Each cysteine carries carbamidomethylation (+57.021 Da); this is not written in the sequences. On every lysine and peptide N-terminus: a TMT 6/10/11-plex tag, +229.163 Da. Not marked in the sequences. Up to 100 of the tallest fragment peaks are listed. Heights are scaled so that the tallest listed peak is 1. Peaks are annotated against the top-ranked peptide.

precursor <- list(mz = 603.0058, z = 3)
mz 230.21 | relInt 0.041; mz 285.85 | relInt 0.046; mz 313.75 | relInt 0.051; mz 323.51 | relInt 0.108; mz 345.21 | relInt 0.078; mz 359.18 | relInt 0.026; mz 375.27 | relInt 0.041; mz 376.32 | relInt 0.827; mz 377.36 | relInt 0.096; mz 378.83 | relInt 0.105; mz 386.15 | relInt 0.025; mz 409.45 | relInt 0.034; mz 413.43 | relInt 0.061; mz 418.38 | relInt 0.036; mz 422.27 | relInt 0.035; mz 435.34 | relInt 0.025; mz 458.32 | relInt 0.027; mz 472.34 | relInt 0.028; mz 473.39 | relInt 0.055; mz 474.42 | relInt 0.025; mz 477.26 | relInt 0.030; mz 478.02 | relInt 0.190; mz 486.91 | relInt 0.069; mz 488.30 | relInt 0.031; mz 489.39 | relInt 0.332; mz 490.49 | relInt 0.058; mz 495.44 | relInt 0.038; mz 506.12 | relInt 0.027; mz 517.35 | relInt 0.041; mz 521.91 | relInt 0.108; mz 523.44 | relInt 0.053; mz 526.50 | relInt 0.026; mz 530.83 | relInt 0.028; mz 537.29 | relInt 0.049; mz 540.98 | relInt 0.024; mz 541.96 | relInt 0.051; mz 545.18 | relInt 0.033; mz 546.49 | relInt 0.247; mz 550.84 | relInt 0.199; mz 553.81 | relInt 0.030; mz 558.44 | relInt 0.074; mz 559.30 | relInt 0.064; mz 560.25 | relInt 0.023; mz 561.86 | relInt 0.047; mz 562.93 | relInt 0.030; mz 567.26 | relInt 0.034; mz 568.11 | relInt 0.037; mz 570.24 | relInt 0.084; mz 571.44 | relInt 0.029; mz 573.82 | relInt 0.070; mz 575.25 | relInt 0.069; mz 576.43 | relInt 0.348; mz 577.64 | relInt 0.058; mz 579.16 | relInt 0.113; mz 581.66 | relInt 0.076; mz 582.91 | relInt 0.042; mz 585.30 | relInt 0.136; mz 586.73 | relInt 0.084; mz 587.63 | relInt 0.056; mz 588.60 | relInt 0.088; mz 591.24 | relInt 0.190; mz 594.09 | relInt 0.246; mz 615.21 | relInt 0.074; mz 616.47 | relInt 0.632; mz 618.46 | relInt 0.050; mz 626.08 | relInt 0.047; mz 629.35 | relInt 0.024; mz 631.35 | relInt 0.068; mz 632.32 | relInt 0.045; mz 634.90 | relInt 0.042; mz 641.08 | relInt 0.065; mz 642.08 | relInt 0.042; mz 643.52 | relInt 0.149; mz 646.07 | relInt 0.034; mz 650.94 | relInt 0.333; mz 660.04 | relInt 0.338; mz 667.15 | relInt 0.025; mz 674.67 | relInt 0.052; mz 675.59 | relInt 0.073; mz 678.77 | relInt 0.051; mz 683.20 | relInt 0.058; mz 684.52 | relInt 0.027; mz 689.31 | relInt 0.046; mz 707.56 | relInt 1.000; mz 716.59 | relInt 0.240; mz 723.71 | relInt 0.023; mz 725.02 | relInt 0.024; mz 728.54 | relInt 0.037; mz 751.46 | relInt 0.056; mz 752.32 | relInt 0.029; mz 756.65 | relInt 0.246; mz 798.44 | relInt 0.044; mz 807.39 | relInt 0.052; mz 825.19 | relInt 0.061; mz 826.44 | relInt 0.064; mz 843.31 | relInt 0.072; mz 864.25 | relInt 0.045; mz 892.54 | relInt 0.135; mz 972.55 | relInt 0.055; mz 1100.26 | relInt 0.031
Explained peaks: 376.32 y1 | 489.39 y2 | 576.43 y3 | 707.56 y4 | 345.21 b1 | 643.52 b4 | 756.65 b5 | 378.83 b5²⁺ | 972.55 b7 | 550.84 b8²⁺ | 616.47 b9²⁺ | 660.04 b10²⁺ | 716.59 b11²⁺ | 478.02 b7-H2O²⁺ | 650.94 b10-H2O²⁺ | 377.36 y1 iso1 | 490.49 y2 iso1
Best candidate: DANILSEQMSLK
Probability: 99%
Modifications: only the fixed ones; Elemental formula: C72[13C]8H137N17[15N]2O25S; Theoretical neutral mass: 1805.9963 Da; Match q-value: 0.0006; Source protein: Calmodulin-regulated spectrin-associated protein 1 (CAMSAP1, Q5T5Y3); Location: 1187-1198; Order taken from the database: A2-I4, S6-E7

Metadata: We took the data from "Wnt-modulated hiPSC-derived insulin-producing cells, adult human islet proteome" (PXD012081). Sample origin: Homo sapiens. For digestion, trypsin was used. Acquired on Orbitrap Fusion with CID. Fragment tolerance: 0.5 m/z.